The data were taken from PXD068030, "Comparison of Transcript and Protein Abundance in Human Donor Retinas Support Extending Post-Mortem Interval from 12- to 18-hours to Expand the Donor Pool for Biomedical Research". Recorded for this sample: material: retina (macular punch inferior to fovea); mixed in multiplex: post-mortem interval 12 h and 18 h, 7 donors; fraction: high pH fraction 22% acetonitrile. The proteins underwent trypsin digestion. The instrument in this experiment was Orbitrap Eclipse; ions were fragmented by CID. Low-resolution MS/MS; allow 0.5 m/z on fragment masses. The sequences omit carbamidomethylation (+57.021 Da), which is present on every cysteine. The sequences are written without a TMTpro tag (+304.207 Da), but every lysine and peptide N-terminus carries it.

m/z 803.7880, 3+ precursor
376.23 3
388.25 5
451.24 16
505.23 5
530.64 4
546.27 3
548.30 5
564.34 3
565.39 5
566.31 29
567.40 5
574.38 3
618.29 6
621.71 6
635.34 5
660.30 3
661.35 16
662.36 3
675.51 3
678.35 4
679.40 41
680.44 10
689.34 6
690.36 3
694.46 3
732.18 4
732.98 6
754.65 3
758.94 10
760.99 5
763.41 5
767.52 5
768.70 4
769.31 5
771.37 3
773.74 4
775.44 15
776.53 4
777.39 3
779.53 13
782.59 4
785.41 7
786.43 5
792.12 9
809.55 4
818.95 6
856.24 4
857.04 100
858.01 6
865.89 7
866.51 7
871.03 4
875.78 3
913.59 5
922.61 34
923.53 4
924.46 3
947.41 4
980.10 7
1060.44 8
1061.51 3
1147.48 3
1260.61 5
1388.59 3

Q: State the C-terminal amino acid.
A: Lysine, symbol K.

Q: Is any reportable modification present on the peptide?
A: No, nothing to report.

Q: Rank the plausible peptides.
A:
1) EQQEQLSLQQTIIDK 0.99

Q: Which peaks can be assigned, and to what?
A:
mz,ion
451.24,y1
548.30,y2-H2O
566.31,y2
567.40,y2 isotope
574.38,b7++
661.35,y3-H2O
675.51,y9++
679.40,y3
680.44,y3 isotope
758.94,b10++
775.44,y4-NH3
776.53,y4-NH3 isotope
792.12,y4
857.04,b12-H2O++
865.89,b12++
922.61,b13++
947.41,b5
1060.44,b6
1061.51,b6 isotope
1147.48,b7
1260.61,b8
1388.59,b9